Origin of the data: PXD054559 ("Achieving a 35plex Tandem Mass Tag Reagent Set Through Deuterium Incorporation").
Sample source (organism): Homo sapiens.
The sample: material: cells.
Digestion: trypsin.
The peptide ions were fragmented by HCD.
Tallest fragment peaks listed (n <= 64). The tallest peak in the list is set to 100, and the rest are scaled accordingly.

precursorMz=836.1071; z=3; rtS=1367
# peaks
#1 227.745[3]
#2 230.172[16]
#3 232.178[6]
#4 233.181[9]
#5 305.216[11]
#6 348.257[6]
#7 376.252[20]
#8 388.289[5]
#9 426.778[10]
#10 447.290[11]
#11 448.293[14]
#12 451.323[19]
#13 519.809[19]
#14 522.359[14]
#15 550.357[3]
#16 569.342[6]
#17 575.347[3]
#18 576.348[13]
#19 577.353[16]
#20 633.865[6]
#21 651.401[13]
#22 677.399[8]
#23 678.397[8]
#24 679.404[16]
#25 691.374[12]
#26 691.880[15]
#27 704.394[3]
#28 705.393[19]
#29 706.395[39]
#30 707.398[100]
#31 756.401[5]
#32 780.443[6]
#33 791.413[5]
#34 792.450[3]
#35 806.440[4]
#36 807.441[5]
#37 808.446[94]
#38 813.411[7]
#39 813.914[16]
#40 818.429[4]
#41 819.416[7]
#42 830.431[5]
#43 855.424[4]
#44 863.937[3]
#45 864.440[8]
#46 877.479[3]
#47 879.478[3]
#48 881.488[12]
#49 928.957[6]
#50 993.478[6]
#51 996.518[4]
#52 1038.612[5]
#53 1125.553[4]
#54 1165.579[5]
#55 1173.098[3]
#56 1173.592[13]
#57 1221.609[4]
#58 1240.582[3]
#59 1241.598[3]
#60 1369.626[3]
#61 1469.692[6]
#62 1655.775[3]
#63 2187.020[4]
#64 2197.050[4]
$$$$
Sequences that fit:
* (tmtpro)-K(tmtpro)DADVEDEDTEEAK(tmtpro) (99%)
Elemental formula: C87[13C]21H175N19[15N]6O41
Calculated mass: 2505.2904 Da
Error: +3.6 ppm
Bonds covered: 11 of 13
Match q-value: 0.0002
Organism: Homo sapiens
Neutral mass: 2505.299 Da
Residues whose order the peaks leave open: K1-D2, A3-D4
What each peak is:
* 305.216 = cleaved tag
* 426.778 = b2²⁺
* 451.323 = y1
* 519.809 = b4²⁺
* 522.359 = y2
* 569.342 = b5²⁺
* 633.865 = b6²⁺
* 651.401 = y3
* 691.374 = b7²⁺
* 691.880 = b7²⁺ iso1
* 780.443 = y4
* 813.411 = b9²⁺
* 830.431 = p-NH3³⁺
* 855.424 = b10-NH3²⁺
* 863.937 = b10²⁺
* 881.488 = y5
* 996.518 = y6
* 1038.612 = b4
* 1125.553 = y7
* 1240.582 = y8
* 1369.626 = y9